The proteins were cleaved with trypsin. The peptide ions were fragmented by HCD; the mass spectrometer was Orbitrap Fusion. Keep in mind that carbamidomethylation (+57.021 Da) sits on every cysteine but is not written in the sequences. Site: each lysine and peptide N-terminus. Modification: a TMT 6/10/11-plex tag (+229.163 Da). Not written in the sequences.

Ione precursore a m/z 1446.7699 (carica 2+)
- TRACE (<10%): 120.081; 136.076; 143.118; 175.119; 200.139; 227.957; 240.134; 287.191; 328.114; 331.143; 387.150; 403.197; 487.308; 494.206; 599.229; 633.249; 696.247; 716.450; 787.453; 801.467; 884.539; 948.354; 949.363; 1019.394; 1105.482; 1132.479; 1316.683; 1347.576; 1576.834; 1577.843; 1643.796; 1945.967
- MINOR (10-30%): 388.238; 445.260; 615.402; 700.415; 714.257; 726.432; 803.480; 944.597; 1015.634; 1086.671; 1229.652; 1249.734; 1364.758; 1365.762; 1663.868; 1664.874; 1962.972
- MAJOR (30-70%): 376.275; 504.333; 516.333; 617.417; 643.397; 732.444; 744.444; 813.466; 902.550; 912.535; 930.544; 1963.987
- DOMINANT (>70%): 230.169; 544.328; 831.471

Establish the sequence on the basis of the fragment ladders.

At charge 2+, a precursor m/z of 1446.7699 gives a neutral mass of 2891.525 Da.

Series: y; read from: C-terminus; start: water plus a proton (19.018):
y1 376.275: +357.257 = K(+229.16)
y2 504.333: +128.058 = Q
y3 617.417: +113.084 = L/I
y4 732.444: +115.027 = D
y6 944.597: +212.153 = possibly L/I + V
y7 1015.634: +71.037 = A
y8 1086.671: +71.037 = A
y9 1249.734: +163.063 = Y
y10 1364.758: +115.024 = D
y12 1576.834: +212.076 = possibly D + P
y13 1663.868: +87.034 = S
y? 1962.972: +299.104 = unidentified residues
Mass difference, last y ion to MH+: 929.56 = unidentified residues

With a proton (1.007) as the starting point, the b ladder from the N-terminus reads:
b1 287.191: +286.184 = G with the terminal +229.16
b2 388.238: +101.047 = T
b3 445.260: +57.022 = G
b4 544.328: +99.068 = V
b5 643.397: +99.069 = V
b6 744.444: +101.047 = T
b7 831.471: +87.027 = S
b8 930.544: +99.073 = V
b? 1229.652: +299.108 = unidentified residues
b? 1316.683: +87.031 = S
b? 1643.796: +327.113 = unidentified residues

So far the sequence reads GTGVVTSV{299.108}S{212.076}DYAA{212.153}DLQK, with masses in place of the unread parts. Any L could be I.

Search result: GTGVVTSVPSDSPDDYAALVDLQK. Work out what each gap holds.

299.108: PSD, 299.112 by calculation
212.076: PD, 212.080 by calculation
212.153: LV, 212.152 by calculation
The whole peptide comes to 2891.517 Da, against 2891.525 measured.

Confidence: very high
Explained peaks:
- y1, 376.275
- y2, 504.333
- y3, 617.417
- y4, 732.444
- y6, 944.597
- y7, 1015.634
- y8, 1086.671
- y9, 1249.734
- y10, 1364.758
- y12, 1576.834
- y13, 1663.868
- y16, 1962.972
- b1, 287.191
- b2, 388.238
- b3, 445.260
- b4, 544.328
- b5, 643.397
- b6, 744.444
- b7, 831.471
- b8, 930.544
- b11, 1229.652
- b12, 1316.683
- b15, 1643.796
- y2-NH3, 487.308
- y16-NH3, 1945.967
- b6-H2O, 726.432
- b7-H2O, 813.466
- b8-H2O, 912.535
- a4, 516.333
- a5, 615.402
- a6, 716.450
- a7, 803.480
- a8, 902.550
- PDD internal, 328.114
- PSDS internal, 387.150
- PSDSPD internal, 599.229
- PDDYAA internal, 633.249
- imm Y, 136.076
- cleaved tag, 230.169
- y10 M+1, 1365.762
- y12 M+1, 1577.843
- y13 M+1, 1664.874